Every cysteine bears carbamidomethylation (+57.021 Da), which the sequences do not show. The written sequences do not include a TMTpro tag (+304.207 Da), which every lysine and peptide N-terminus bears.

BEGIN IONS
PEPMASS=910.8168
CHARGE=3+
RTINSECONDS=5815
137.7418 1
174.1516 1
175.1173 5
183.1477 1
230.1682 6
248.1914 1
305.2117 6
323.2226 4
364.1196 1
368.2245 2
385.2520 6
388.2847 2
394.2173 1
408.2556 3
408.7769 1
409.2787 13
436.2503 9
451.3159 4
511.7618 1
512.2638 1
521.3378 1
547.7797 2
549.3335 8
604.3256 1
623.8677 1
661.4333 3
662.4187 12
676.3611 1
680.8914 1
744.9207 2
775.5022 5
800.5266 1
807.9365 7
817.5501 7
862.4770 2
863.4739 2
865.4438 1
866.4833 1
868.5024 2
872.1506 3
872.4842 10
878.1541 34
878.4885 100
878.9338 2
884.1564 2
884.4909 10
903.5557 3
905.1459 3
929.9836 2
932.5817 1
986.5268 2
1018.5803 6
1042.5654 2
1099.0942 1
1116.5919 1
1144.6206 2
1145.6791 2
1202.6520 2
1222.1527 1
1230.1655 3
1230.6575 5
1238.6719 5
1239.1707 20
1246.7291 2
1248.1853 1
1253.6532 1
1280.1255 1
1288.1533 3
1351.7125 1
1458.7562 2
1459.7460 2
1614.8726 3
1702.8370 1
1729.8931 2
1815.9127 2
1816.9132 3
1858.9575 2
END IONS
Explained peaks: 175.1173 is y1, 305.2117 is tag ion, 368.2245 is y3-17, 385.2520 is y3, 408.2556 is a1, 409.2787 is y4^2, 436.2503 is b1, 521.3378 is a2, 549.3335 is b2, 623.8677 is y8^2, 662.4187 is b3, 680.8914 is y9^2, 744.9207 is y10^2, 775.5022 is b4, 800.5266 is y4-17, 807.9365 is y12-98^2, 817.5501 is y4, 865.4438 is y13-98^2, 878.1541 is p-98^3, 878.4885 is p-98^3 13C, 903.5557 is b5, 905.1459 is p-17^3, 932.5817 is y5, 1018.5803 is b6, 1042.5654 is y16-98^2, 1099.0942 is y17-98^2, 1144.6206 is b8-98, 1145.6791 is y7, 1246.7291 is y8, 1614.8726 is y12-98, 1729.8931 is y13-98, 1815.9127 is b14-98, 1816.9132 is b14-98 13C
Rank 1: MILIQDGS[+79.9663]QNTNVDKPLR
Assignment confidence: 99%
PTMs: phosphorylation on S8; Calculated monoisotopic mass: 2729.4432 Da; Mass error: -5.4 ppm; Cleavages seen: 14 of 17; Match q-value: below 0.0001; Precursor neutral mass: 2729.429 Da; Residues whose order the peaks leave open: G7-S8, N12-V13, P16-L17

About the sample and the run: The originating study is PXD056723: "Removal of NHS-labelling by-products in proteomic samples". The study's record names Homo sapiens and Bos taurus. Sample details: strain: Expi293; material: cell line tryptic peptides; treatment: pooled quench conditions; extract: phosphopeptide enriched (Zr IMAC); pooled channels: Tris, hydroxylamine, methylamine quench. The protein sample was treated with trypsin for digestion. The peptide ions were fragmented by HCD; the mass spectrometer was Orbitrap Ascend.